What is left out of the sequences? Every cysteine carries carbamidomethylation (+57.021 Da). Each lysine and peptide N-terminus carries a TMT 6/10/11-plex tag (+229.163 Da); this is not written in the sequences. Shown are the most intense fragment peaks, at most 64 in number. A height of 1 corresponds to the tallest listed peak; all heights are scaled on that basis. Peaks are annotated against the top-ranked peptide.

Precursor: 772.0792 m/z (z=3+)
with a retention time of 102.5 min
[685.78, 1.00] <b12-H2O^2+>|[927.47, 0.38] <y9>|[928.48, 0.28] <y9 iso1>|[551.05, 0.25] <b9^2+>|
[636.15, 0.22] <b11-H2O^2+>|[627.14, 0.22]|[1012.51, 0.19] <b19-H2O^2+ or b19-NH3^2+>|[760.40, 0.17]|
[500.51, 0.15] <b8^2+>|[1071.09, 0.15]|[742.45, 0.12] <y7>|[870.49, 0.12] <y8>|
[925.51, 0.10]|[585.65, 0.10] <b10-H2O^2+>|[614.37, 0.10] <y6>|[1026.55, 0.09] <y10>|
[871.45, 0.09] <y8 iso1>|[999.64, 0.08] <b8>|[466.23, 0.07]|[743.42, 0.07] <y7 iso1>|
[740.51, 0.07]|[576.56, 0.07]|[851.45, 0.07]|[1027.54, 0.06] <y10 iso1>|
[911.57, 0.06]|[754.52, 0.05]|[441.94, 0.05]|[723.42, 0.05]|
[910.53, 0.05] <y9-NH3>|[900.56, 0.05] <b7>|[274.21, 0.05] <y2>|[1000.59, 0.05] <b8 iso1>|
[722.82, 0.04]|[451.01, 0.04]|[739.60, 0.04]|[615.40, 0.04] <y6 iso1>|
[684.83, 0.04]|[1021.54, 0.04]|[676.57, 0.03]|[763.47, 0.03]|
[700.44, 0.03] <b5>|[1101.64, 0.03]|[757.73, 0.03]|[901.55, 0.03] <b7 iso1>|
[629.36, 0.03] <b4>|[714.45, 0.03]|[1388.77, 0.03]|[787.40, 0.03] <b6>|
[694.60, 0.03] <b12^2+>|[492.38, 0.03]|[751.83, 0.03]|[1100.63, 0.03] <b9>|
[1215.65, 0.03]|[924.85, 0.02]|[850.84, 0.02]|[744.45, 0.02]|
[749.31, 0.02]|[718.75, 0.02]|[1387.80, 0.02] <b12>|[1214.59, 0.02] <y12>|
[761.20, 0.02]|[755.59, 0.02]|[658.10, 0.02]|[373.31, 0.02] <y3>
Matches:
  QEAAASLVTSTVGQQN[-17.0265]GSVVR: 70%
Observed mass: 2313.216 Da

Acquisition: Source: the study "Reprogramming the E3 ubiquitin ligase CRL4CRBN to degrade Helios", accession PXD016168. Sample origin: Homo sapiens. Sample details: run type: fraction series; strain: Jurkat; material: cells; health: T-cell acute lymphoblastic leukemia cell line; time: 4 hours; tmt channels: vehicle (DMSO) x3, ALV1 1 µM, ALV2 1 µM; fraction: 7. Proteolysis was carried out with trypsin. Fragmentation: CID; instrument: Orbitrap Fusion Lumos. Fragment tolerance: 0.5 m/z.